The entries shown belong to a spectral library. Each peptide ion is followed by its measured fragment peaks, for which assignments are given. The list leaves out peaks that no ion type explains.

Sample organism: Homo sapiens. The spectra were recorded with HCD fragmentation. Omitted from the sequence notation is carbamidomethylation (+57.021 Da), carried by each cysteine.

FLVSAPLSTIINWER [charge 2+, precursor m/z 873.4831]
120.08 11 imm F
169.10 4 int(AP)
175.12 3 y1
183.15 3 int(PL-CO)
211.14 1 int(PL)
233.16 26 a2
240.13 5 int(VSA-H2O)
258.15 2 int(VSA)
261.16 36 b2
282.18 3 int(APL)
298.18 2 int(PLS)
304.16 1 y2
360.23 6 b3
399.22 1 int(PLST)
429.25 4 b4-H2O
447.26 4 b4
490.24 1 y3
490.30 2 a5
500.29 2 b5-H2O
512.31 1 int(PLSTI)
518.30 2 b5
604.28 6 y4
605.84 1 y10-H2O^2
606.33 1 y10-NH3^2
614.84 4 y10^2
615.34 5 y10^2 isotope
650.35 1 y11^2
650.85 1 y11^2 isotope
717.37 8 y5
830.45 5 y6
931.50 5 y7
1018.53 14 y8
1131.63 6 y9
1228.67 100 y10
1299.71 12 y11
1386.74 28 y12
1485.81 9 y13
How sure: 0.99

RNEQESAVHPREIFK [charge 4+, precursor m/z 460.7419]
101.07 15 imm Q
102.05 47 imm E
110.07 33 imm H
120.08 32 imm F
129.10 16 y1-H2O
130.09 12 y1-NH3
147.11 20 y1
237.14 8 int(VH)
264.63 7 b4^2
271.15 46 b2
294.18 10 y2
372.20 16 a3
395.24 22 y6^2
400.19 47 b3
454.76 5 y7-H2O^2
456.49 6 prec-NH3^4
456.74 7 prec-NH3^4 isotope
457.72 6 b8^2
463.76 39 y7^2
513.30 29 y8^2
528.25 46 b4
548.82 29 y9^2
583.82 6 y10-NH3^2
592.33 100 y10^2
647.85 19 y11-H2O^2
656.85 35 y11^2
657.30 8 b5
726.32 5 b6-H2O
789.46 56 y6
926.52 16 y7
How sure: 0.99